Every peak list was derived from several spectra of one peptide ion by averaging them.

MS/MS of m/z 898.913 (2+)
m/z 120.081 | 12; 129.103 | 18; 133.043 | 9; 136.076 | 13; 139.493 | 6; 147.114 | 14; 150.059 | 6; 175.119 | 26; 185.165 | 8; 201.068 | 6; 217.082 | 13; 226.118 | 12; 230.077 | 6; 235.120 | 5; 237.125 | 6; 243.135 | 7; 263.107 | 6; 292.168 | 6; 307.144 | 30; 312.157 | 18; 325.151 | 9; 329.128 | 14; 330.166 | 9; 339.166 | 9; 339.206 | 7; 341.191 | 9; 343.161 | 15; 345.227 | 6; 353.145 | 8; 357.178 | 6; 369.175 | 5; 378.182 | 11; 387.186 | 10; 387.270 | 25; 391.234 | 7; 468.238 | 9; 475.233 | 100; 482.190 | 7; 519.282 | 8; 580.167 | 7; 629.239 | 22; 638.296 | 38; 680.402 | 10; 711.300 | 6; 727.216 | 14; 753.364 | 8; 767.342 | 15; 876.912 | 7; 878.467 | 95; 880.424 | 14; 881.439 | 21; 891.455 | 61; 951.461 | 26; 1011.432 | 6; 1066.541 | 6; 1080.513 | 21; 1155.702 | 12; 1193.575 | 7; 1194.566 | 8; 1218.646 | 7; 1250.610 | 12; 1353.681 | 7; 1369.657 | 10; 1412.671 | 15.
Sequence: DTLGC[Carbamidomethyl]GLEALEYPAC[Carbamidomethyl]K 0.99
PTMs: carbamidomethylation on C5 and carbamidomethylation on C15
Monoisotopic mass: 1795.8121 Da
Source protein: 2-methylcitrate dehydratase (prpD, P77243)
Ions assigned: y1-H2O = 129.103; imm. C(cam) = 133.043; imm. Y = 136.076; y1 = 147.114; b2 = 217.082; y2 = 307.144; b3-H2O = 312.157; internal-PAC[Carbamidomethyl] = 329.128; b3 = 330.166; b4-H2O = 369.175; y3 = 378.182; b4 = 387.186; y4 = 475.233; y5 = 638.296; y6 = 767.342; y7 = 880.424; y8 = 951.461; y9 = 1080.513; y11 = 1250.610

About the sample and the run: This sample is of Escherichia coli origin. The data were collected using HCD fragmentation.